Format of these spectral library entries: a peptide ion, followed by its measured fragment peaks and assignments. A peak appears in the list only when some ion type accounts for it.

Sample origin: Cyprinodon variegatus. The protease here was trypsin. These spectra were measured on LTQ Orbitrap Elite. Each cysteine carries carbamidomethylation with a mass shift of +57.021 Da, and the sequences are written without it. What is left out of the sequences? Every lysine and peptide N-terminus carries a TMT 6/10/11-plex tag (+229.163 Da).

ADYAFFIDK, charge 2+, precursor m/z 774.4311
    120.081 131 imm. F
    136.076 57 imm. Y
    230.170 999 intact tag
    273.212 169 a1
    301.208 117 b1
    350.135 85 internal-DYA
    376.276 487 y1
    416.235 807 b2
    491.303 104 y2
    551.305 137 a3
    579.297 415 b3
    604.387 61 y3
    622.341 94 a4
    650.334 509 b4
    751.454 103 y4
    769.407 206 a5
    797.406 440 b5
    898.521 84 y5
    916.473 112 a6
    944.469 231 b6
    1057.558 51 b7
    1132.630 39 y7
    1172.575 64 b8
Est. probability: 99%

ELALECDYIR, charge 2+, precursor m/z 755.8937
    136.076 757 imm. Y
    175.119 635 y1
    230.170 941 intact tag
    271.176 222 y2-NH3
    331.219 702 a1
    359.213 721 b1
    451.266 699 y3
    472.298 394 b2
    543.332 999 b3
    566.293 194 y4
    656.417 505 b4
    785.460 265 b5
    1060.511 655 b7
    1152.574 310 y9
Est. probability: 99%

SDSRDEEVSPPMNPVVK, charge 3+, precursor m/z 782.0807
    169.134 155 internal-PV-CO
    197.128 139 internal-PV
    201.106 96 internal-PM-CO
    229.101 98 internal-PM
    230.170 867 intact tag
    311.171 111 internal-NPV
    326.153 85 internal-PPM
    343.144 202 internal-PMN
    376.276 760 y1
    432.229 226 b2
    440.198 166 internal-PPMN
    475.345 814 y2
    574.274 141 b8^2
    574.411 341 y3
    671.464 981 y4
    773.359 146 b5-NH3
    785.513 294 y5
    790.389 159 b5
    891.434 185 a6
    916.542 82 y6
    919.431 215 b6
    1013.592 131 y7
    1020.477 639 a7
    1031.438 241 b7-NH3
    1048.467 999 b7
    1110.655 255 y8
    1206.572 640 a9
    1216.556 578 b9-H2O
    1234.563 729 b9
    1313.612 237 b10-H2O
    1331.625 404 b10
    1428.670 308 b11
    1673.759 428 b13
Est. probability: 99%